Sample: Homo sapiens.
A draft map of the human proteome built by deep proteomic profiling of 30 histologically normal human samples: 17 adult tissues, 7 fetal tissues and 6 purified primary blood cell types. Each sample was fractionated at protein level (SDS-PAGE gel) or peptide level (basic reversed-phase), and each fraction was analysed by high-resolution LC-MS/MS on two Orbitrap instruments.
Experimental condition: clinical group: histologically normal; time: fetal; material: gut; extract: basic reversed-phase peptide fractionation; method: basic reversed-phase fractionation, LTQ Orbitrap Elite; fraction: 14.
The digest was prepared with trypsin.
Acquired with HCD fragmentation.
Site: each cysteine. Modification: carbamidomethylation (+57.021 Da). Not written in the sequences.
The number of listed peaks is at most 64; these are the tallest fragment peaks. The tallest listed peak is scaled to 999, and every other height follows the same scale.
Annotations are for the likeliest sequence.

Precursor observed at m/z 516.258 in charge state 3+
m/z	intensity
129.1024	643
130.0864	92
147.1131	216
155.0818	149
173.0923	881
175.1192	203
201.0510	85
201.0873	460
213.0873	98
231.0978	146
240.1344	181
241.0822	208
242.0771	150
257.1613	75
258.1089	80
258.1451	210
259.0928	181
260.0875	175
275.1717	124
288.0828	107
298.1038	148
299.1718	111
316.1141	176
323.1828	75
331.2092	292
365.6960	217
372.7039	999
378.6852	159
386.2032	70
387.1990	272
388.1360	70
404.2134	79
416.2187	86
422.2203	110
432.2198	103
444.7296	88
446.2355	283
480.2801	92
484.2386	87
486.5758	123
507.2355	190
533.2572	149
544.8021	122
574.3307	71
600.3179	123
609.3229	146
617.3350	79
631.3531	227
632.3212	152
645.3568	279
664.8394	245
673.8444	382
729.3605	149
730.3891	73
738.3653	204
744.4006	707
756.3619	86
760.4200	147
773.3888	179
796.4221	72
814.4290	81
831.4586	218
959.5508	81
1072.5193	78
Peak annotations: [(147.1131, "y1+"), (275.1717, "y2+"), (404.2134, "y3+"), (533.2572, "y4+"), (632.3212, "y5+"), (760.4200, "y6+"), (831.4586, "y7+"), (959.5508, "y8+"), (480.2801, "y8++"), (544.8021, "y9++"), (609.3229, "y10++"), (673.8444, "y11++"), (738.3653, "y12++"), (201.0873, "b2+"), (129.1024, "y1-H2O+"), (130.0864, "y1-NH3+"), (257.1613, "y2-H2O+"), (258.1451, "y2-NH3+"), (386.2032, "y3-H2O+"), (814.4290, "y7-NH3+"), (600.3179, "y10-H2O++"), (664.8394, "y11-H2O++"), (729.3605, "y12-H2O++"), (173.0923, "a2+"), (388.1360, "internal EEE")]
Potential peptides:
* AEEEEKAKVEEQK, probability 99%
Formula: C64H107N17O27
Calculated mass: 1545.7522 Da
Cleavages seen: 12 of 12
Protein's organism: Homo sapiens
Neutral mass: 1545.752 Da
Stretches of unproven order: none